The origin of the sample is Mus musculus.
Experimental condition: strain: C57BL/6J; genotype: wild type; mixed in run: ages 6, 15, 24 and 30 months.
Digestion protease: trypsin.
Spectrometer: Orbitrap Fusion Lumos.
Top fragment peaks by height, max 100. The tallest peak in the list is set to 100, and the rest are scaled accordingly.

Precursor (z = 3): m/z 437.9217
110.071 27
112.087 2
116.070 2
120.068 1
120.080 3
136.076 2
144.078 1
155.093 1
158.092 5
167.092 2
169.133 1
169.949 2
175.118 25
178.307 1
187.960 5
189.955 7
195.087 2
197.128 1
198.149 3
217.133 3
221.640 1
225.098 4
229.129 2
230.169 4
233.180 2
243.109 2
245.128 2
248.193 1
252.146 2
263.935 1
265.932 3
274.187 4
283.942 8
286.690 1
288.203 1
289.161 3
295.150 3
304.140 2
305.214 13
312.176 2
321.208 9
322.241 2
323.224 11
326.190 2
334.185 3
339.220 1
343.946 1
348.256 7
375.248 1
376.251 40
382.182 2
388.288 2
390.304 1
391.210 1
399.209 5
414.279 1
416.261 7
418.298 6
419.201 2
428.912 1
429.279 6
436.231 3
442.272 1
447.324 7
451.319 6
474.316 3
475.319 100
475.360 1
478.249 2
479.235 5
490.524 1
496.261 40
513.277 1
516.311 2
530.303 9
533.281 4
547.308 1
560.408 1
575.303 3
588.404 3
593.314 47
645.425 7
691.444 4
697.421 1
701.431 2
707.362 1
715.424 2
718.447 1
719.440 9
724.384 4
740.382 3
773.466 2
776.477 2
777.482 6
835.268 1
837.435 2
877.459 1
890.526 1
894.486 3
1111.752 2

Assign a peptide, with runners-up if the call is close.
1. (tmtpro)-AVPFPPSHR, 99%

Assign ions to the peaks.
ion	m/z
imm. H	110.071
imm. R-NH3	112.087
imm. F	120.080
y(1)-NH3	158.092
int. VP-CO	169.133
y(1)	175.118
int. VP	197.128
int. PF-CO	217.133
int. SH	225.098
int. PF	245.128
y(2)-NH3	295.150
cleaved tag	305.214
y(2)	312.176
a(1)	348.256
b(1)	376.251
y(3)-NH3	382.182
y(3)	399.209
int. PPSH	419.201
a(2)	447.324
b(2)	475.319
y(4)-H2O	478.249
y(4)-NH3	479.235
y(4)	496.261
y(5)-H2O	575.303
y(5)	593.314
a(4)	691.444
b(4)-H2O	701.431
b(4)	719.440
y(6)	740.382
y(7)	837.435

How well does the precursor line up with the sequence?
With a calculated m/z of 437.9213, the error comes to +1.0 ppm.

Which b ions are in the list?
b1, b2 and b4.